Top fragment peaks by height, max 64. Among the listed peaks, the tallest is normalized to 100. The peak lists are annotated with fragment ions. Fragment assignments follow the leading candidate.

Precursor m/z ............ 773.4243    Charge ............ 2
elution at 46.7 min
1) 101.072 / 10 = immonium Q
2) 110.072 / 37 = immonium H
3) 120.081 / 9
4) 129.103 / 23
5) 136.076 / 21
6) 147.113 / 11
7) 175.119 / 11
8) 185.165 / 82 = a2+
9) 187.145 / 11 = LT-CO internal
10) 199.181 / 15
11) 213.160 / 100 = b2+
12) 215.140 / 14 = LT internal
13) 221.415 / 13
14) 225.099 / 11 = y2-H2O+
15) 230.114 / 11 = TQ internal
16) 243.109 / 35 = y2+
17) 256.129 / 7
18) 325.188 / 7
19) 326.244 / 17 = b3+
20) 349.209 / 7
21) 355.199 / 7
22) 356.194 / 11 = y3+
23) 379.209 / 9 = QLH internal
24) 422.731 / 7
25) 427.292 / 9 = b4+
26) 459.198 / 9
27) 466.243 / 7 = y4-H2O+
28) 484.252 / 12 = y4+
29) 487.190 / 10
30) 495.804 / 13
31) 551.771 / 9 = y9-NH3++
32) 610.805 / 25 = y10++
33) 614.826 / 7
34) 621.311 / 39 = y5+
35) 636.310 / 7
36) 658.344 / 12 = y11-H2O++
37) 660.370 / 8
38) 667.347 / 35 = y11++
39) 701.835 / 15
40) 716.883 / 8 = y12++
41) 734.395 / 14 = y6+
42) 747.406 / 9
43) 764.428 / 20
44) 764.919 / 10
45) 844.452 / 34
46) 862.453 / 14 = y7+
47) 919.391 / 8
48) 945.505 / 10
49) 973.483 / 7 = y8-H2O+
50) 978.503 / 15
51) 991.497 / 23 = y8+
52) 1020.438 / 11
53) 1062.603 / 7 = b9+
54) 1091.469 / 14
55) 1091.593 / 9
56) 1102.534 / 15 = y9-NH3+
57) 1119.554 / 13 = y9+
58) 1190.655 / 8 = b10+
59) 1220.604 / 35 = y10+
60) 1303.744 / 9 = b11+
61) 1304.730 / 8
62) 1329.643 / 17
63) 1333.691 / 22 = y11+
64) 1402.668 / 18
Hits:
- LVLTQEQLHQLHS (high)
Precursor mass error: +1.9 ppm
Matched intensity: 63%
Cleavages seen: 11 of 12
Taxon: Homo sapiens
Neutral mass: 1544.834 Da

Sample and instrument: The material is from Homo sapiens. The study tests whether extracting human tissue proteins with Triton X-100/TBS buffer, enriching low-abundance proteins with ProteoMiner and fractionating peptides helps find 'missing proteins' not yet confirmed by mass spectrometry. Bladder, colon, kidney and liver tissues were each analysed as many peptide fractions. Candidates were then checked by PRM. Recorded for this sample: material: kidney tissue; method: LC-MS/MS, Q Exactive HF. Fragmentation = HCD.